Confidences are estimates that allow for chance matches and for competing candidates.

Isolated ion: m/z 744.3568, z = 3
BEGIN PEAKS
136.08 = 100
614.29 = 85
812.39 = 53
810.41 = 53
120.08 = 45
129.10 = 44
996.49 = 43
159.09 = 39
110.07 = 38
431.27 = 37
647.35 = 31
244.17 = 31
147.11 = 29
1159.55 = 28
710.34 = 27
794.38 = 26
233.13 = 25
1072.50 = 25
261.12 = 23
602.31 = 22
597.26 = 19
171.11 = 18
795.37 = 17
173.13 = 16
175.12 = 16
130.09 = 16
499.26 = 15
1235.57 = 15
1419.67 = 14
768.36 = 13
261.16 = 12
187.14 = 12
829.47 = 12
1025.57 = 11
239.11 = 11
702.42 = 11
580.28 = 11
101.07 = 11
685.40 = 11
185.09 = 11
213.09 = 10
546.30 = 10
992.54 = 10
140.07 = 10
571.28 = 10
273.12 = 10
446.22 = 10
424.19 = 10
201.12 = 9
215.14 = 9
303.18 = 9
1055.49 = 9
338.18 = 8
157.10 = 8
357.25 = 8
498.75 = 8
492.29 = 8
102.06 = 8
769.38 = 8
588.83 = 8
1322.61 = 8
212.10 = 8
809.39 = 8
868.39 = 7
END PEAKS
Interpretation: [+43.0058]-REGIDPTPYYWYTDQRK
Match confidence: very high, 99%
Modified residues: carbamylation on the N-terminus; Elemental formula: C101H143N27O31; Explained intensity: 68%
Interpreted peaks: 147.11 (y1), 431.27 (y3), 546.30 (y4), 647.35 (y5), 810.41 (y6), 996.49 (y7), 498.75 (y7^2), 1159.55 (y8), 580.28 (y8^2), 1322.61 (y9), 1419.67 (y10), 710.34 (y10^2), 809.39 (y12^2), 614.29 (b5), 812.39 (b7), 1072.50 (b9), 1235.57 (b10), 129.10 (y1-H2O), 130.09 (y1-NH3), 571.28 (y8-H2O^2), 597.26 (b5-NH3), 794.38 (b7-H2O), 446.22 (b8-H2O^2), 1055.49 (b9-NH3), 171.11 (int. GI), 185.09 (int. DP-CO), 213.09 (int. DP), 233.13 (int. PY-CO), 261.12 (int. PY), 424.19 (int. PYY), 101.07 (imm Q), 102.06 (imm E), 136.08 (imm Y), 159.09 (imm W)

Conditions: Origin (species): Homo sapiens. The sample: material: cell line; strain: SNU119. enzyme=trypsin. Fragment ions were generated by HCD.